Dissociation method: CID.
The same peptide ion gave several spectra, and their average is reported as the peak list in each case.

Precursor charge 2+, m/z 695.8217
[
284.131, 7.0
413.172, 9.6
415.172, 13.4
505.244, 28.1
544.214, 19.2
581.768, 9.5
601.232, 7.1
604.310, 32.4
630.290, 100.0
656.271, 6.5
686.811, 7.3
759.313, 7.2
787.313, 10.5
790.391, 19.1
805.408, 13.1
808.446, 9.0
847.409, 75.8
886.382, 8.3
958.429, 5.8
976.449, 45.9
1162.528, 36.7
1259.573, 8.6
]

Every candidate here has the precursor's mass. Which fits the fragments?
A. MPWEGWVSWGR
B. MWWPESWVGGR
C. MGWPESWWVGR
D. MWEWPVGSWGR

The answer is MPWEGWVSWGR, option A. Matched b and y ions per candidate: 14 for A, 3 for B, 4 for C and 4 for D.

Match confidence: almost certain
Peak annotations: 284.13 -> int(PW), 413.17 -> int(PWE), 415.17 -> b3, 505.24 -> y4, 544.21 -> b4, 581.77 -> y9^2, 601.23 -> b5, 604.31 -> y5, 630.29 -> y10^2, 656.27 -> int(PWEGW), 686.81 -> prec-18^2, 759.31 -> a6, 787.31 -> b6, 790.39 -> y6, 847.41 -> y7, 886.38 -> b7, 958.43 -> y8-18, 976.45 -> y8, 1162.53 -> y9, 1259.57 -> y10